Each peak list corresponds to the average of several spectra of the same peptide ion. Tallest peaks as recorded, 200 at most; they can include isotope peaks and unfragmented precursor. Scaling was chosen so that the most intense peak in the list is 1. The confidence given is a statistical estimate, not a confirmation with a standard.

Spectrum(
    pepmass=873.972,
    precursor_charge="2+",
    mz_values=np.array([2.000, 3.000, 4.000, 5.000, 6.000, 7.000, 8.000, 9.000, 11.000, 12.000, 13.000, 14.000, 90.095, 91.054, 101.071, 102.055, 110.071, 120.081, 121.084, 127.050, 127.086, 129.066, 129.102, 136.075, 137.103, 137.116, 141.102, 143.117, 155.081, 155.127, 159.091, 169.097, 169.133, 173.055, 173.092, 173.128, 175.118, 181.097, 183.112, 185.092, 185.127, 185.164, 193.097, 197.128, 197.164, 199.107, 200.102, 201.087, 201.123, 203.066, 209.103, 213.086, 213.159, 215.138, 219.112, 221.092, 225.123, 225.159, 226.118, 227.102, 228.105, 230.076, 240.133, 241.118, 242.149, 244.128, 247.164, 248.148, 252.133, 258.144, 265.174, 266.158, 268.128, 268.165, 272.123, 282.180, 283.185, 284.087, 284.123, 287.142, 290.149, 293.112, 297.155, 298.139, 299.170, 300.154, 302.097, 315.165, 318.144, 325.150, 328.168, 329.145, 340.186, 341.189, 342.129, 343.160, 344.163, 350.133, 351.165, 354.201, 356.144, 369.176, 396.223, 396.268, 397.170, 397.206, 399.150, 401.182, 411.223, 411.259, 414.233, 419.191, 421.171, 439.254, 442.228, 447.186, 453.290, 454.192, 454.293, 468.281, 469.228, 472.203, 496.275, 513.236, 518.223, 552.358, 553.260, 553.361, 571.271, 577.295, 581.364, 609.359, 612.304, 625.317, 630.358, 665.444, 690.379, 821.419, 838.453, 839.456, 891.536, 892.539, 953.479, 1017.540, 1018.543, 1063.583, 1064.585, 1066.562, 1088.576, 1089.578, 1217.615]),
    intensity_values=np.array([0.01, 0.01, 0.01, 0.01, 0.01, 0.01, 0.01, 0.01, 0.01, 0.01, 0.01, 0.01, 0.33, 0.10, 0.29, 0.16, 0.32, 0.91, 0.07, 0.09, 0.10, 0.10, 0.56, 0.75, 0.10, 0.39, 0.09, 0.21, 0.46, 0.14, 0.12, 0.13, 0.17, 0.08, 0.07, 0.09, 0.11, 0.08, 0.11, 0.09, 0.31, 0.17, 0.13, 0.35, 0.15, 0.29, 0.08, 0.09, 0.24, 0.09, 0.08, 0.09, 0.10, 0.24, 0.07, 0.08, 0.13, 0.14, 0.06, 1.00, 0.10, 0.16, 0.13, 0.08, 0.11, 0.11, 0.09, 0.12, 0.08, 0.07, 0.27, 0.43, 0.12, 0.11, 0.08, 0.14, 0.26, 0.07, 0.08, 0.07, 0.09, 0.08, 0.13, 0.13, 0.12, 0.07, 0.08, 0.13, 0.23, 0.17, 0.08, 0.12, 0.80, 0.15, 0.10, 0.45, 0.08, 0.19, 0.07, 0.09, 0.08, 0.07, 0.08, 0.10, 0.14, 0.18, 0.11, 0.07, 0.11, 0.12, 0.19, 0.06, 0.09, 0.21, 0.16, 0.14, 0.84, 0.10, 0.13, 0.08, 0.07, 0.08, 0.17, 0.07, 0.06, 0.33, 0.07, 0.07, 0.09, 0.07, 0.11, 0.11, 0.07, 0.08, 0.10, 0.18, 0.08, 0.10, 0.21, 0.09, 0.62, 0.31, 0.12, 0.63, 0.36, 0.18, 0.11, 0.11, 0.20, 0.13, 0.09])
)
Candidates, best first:
1. GDLGVEIGDPELVGIQK(+8.01) | 99%
Modified residues: a heavy SILAC label on K17
Calculated monoisotopic mass: 1745.9291 Da
Cleavages seen: 12 of 16
Species: Escherichia coli
Order not fixed by the main ion series: G1-D2, L3-G4, G8-D9, P10-E11
Interpreted peaks: 453.290 [y4+], 340.186 [int(PEL)], 891.536 [y8+], 343.160 [b4+], 266.158 [y2-NH3+], 137.116 [y1-H2O+], 552.358 [y5+], 892.539 [y8+ isotope], 101.071 [Imm-Q], 265.174 [y2-H2O+], 283.185 [y2+], 439.254 [int(PELV)], 414.233 [a5+], 665.444 [y6+], 1063.583 [y10+], 325.150 [b4-H2O+], 496.275 [int(PELVG)], 102.055 [Imm-E], 442.228 [b5+], 341.189 [int(PEL) isotope], 155.127 [y1+], 454.293 [y4+ isotope], 315.165 [a4+], 299.170 [int(GIQ)], 268.128 [b3-H2O+], 609.359 [int(PELVGI)], 399.150 [int(GDPE)], 1064.585 [y10+ isotope], 396.268 [y3+], 342.129 [int(DPE)], 571.271 [b6+], 173.055 [b2+], 344.163 [b4+ isotope], 258.144 [a3+], 553.260 [b6-H2O+], 553.361 [y5+ isotope], 300.154 [int(EIG)]

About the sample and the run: Source species: Escherichia coli. Fragmentation was carried out by HCD.